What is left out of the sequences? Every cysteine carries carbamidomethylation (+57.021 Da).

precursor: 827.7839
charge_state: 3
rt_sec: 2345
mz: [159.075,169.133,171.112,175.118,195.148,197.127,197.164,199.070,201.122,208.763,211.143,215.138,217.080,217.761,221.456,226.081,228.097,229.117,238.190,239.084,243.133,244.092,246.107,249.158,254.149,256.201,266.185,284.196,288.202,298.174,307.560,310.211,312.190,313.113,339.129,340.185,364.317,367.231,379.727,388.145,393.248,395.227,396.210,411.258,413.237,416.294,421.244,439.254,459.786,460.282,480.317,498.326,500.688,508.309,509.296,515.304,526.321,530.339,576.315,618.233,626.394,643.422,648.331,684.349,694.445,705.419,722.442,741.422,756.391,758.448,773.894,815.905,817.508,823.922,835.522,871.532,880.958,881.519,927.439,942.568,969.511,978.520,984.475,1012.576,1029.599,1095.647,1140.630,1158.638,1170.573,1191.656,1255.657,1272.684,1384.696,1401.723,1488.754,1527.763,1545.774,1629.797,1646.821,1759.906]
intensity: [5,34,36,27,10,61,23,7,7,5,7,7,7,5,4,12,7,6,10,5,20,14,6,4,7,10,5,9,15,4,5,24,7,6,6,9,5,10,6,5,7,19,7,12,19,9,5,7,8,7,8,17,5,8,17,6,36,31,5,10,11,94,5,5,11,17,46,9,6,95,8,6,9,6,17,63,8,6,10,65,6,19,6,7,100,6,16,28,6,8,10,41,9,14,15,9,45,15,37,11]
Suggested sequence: (+42.01)-KIELPVITGSENESAIDINKLR - 90%
Mods: acetylation on the N-terminus
Calculated monoisotopic mass: 2480.3486 Da
Mass error: -7.5 ppm
Intensity explained: 86%
Bonds covered: 21 of 21
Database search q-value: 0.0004
Organism: Flavobacterium johnsoniae
Observed mass: 2480.330 Da
What each peak is:
- y(9), 1029.599
- y(6), 758.448
- y(5), 643.422
- y(8), 942.568
- y(7), 871.532
- int PV, 197.127
- b(6), 722.442
- y(14), 1545.774
- y(11), 1272.684
- y(15), 1646.821
- b(1), 171.112
- b(4), 526.321
- int PV-CO, 169.133
- y(4), 530.339
- y(10), 1158.638
- y(1), 175.118
- int LPV, 310.211
- int IE, 243.133
- b(3), 413.237
- b(3)-H2O, 395.227
- y(18)++, 978.520
- b(6)-NH3, 705.419
- b(7), 835.522
- a(4), 498.326
- b(4)-NH3, 509.296
- y(10)-H2O, 1140.630
- y(15)-NH3, 1629.797
- y(2), 288.202
- y(13), 1488.754
- y(12), 1401.723
- int EN, 244.092
- int PVIT, 411.258
- int EN-H2O, 226.081
- y(5)-NH3, 626.394
- a(6), 694.445
- y(16), 1759.906
- a(2), 256.201
- y(11)-NH3, 1255.657
- b(7)-H2O, 817.508
- y(14)-H2O, 1527.763
- y(3), 416.294
- y(12)-NH3, 1384.696
- y(6)-NH3, 741.422
- int ELP, 340.185
- b(2), 284.196
- b(8)-H2O++, 459.786
- b(11)-H2O, 1191.656
- b(4)-H2O, 508.309
- b(3)-NH3, 396.210
- int ID-CO, 201.122
- int ELPV, 439.254
- b(5)++, 312.190
- int IT, 215.138
- int LP, 211.143
- int SE, 217.080
- int TGS-H2O, 228.097
- y(9)-NH3, 1012.576
- int SE-H2O, 199.070
- y(9)++, 515.304
- int TGS, 246.107
- int ID, 229.117
- y(6)++, 379.727
- y(18)-H2O++, 969.511
- y(15)++, 823.922
- b(2)-H2O, 266.185
- int GSEN, 388.145
- int TG, 159.075

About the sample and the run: Derived from Flavobacterium johnsoniae UW101. The sample: strain: UW101; material: soluble fraction; extract: SDS-PAGE gel bands, trypsin digest. Proteolysis: trypsin. The mass spectrometer used for acquisition was Orbitrap Fusion Lumos.